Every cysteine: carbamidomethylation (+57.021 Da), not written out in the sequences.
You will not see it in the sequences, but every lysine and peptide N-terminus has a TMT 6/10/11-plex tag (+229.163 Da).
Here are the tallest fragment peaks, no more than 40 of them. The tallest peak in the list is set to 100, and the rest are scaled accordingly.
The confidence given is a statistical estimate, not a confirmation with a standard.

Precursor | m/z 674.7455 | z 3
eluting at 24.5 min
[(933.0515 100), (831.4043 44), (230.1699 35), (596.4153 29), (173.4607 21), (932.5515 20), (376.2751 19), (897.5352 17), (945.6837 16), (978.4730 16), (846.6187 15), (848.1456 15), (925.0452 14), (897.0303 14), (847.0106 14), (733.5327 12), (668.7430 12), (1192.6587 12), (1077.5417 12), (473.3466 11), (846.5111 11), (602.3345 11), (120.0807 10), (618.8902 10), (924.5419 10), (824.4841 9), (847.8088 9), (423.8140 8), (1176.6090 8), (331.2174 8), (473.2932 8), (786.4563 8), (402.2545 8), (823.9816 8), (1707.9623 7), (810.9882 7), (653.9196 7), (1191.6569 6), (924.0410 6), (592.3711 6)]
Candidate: TAAENDFVVLKK (near certain, 99%)
PTMs: only the fixed ones; Molecular formula: C84[13C]12H159N18[15N]3O25; Theoretical neutral mass: 2021.2130 Da; Error: +0.8 ppm; Intensity explained: 54%; Source protein: Keratin, type II cytoskeletal 4 (KRT4, P19013); Residues: 235-246; Taxon: Homo sapiens
Ion assignments: 120.0807 = imm. F, 230.1699 = tag ion, 331.2174 = b1+, 376.2751 = y1+, 402.2545 = b2+, 423.8140 = y3++, 473.2932 = b3+, 473.3466 = y4++, 596.4153 = y6++, 602.3345 = b4+, 668.7430 = parent-H2O+++, 733.5327 = y2+, 810.9882 = y10++, 823.9816 = b11++, 824.4841 = b11++ isotope, 831.4043 = b6+, 846.5111 = y11++, 846.6187 = y3+, 847.0106 = y11++ isotope, 945.6837 = y4+, 978.4730 = b7+, 1077.5417 = b8+, 1176.6090 = b9+

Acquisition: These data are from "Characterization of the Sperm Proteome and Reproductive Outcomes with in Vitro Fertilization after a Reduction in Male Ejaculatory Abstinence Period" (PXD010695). The sample under study is from Homo sapiens. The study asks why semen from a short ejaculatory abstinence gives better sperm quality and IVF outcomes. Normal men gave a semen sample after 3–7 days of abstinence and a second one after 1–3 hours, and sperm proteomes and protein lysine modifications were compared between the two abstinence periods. The protease used was trypsin. MS2 spectra: HCD, acquired on Orbitrap Fusion.